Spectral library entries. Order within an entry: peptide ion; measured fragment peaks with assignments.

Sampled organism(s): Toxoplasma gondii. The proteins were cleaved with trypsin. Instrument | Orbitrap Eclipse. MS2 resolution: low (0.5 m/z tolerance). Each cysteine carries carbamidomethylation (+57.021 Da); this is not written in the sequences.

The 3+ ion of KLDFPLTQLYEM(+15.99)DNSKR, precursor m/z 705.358
120.1 (52) = imm F
129.1 (100)
136.1 (56) = imm Y
147.1 (34)
175.1 (28) = y1
186.1 (31)
214.1 (32)
228.1 (53)
285.2 (26) = y2-H2O
387.2 (27)
399.3 (34)
404.2 (27)
463.4 (28) = b8-H2O²⁺
504.3 (64) = y4 or b4
529.9 (39) = y8²⁺
577.4 (50)
578.3 (52)
586.4 (26) = y9²⁺
598.7 (27)
603.4 (26)
619.4 (26) = y5
656.6 (46)
662.2 (40)
674.6 (31)
678.3 (50)
683.8 (46)
684.7 (28)
687.3 (53)
696.5 (44)
699.6 (37) = precursor-H2O³⁺
700.5 (36)
714.4 (42) = b6
715.6 (33)
719.8 (26)
735.6 (62)
736.5 (57)
766.4 (44) = y6
797.6 (43)
806.1 (59) = y13²⁺ or b13²⁺
807.1 (28)
808.7 (34)
815.5 (35) = b7
831.5 (49)
846.5 (26)
847.7 (48)
848.5 (33)
863.5 (55)
864.6 (66)
865.6 (39)
880.2 (33)
895.5 (39) = y7
905.3 (26)
936.9 (30) = y15²⁺
937.8 (39)
943.6 (45) = b8
947.7 (37)
976.7 (36)
977.7 (68)
993.8 (40) = y16²⁺
994.6 (50)
995.6 (37)
1058.6 (59) = y8
1059.6 (29) = y8+i
1181.8 (46)
P(correct): 0.99

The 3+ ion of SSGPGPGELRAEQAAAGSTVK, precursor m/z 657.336
127.1 (13)
129.1 (8) = y1-H2O
130.0 (5)
147.0 (17) = y1 or a2
155.0 (14)
157.0 (5)
175.1 (4) = b2
212.1 (6)
214.1 (9) = b3-H2O
246.2 (4)
368.3 (8) = b5-H2O
491.4 (8) = y5
492.5 (3)
512.5 (3)
518.4 (4)
523.4 (4)
529.3 (41) = y16³⁺
548.1 (9) = y17³⁺
554.1 (4)
562.4 (7) = y6
574.7 (4)
580.7 (98) = y18³⁺
582.2 (4)
589.4 (3)
593.6 (34)
595.0 (4) = y12²⁺
595.9 (4)
599.7 (35) = y19³⁺
600.4 (3)
618.5 (3)
622.6 (7)
623.7 (4)
633.5 (11) = y7
634.4 (5) = y7+i
638.0 (3)
639.5 (4)
640.5 (3)
651.7 (37)
652.5 (12)
661.8 (4)
704.5 (6) = y8
705.5 (4)
716.1 (8) = y14²⁺
717.0 (6)
730.0 (4)
738.5 (4)
744.7 (25) = y15²⁺
745.6 (6)
758.5 (4)
784.7 (5)
793.2 (100) = y16²⁺
794.1 (32)
812.7 (3)
813.6 (4)
821.7 (95) = y17²⁺
822.6 (38)
826.7 (3)
870.3 (26) = y18²⁺
871.1 (10)
871.8 (5)
889.8 (4)
898.8 (30) = y19²⁺
899.5 (10)
900.1 (4)
P(correct): 0.99

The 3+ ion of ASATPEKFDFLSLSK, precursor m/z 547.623
120.0 (21) = imm F
129.1 (26) = y1-H2O
130.2 (7)
131.1 (21) = a2
136.2 (14)
147.1 (7) = y1
159.1 (28) = b2
173.1 (11)
186.1 (12)
187.1 (14)
199.1 (13)
212.1 (12) = b3-H2O
215.1 (10)
227.2 (12)
234.2 (16) = y2
240.1 (9)
242.2 (8)
331.2 (7) = b4
347.3 (7) = y3
355.2 (8)
401.2 (7)
421.3 (10)
434.3 (23) = y4
437.7 (13) = y11³⁺
458.4 (9)
489.1 (14)
511.1 (7)
519.9 (7)
523.2 (9)
529.5 (9)
530.3 (11) = y5-NH3
537.2 (7)
569.6 (10)
582.7 (7)
594.0 (9)
602.6 (10)
607.6 (9) = y10²⁺
614.2 (7)
617.4 (8)
641.2 (8)
647.5 (7)
656.1 (100) = y11²⁺
657.0 (13)
659.6 (8)
666.4 (8)
694.5 (12) = y6
695.5 (9)
706.7 (38) = y12²⁺
717.3 (7)
719.6 (7)
733.2 (12)
737.3 (7)
742.2 (20) = y13²⁺
770.1 (10)
776.6 (11) = y14-H2O²⁺
785.7 (8) = y14²⁺
809.6 (9) = y7
880.5 (14)
956.5 (24) = y8
957.7 (9) = y8+i
1084.7 (14) = y9
1085.8 (8) = y9+i
1310.9 (8) = y11
1311.9 (9)
P(correct): 0.99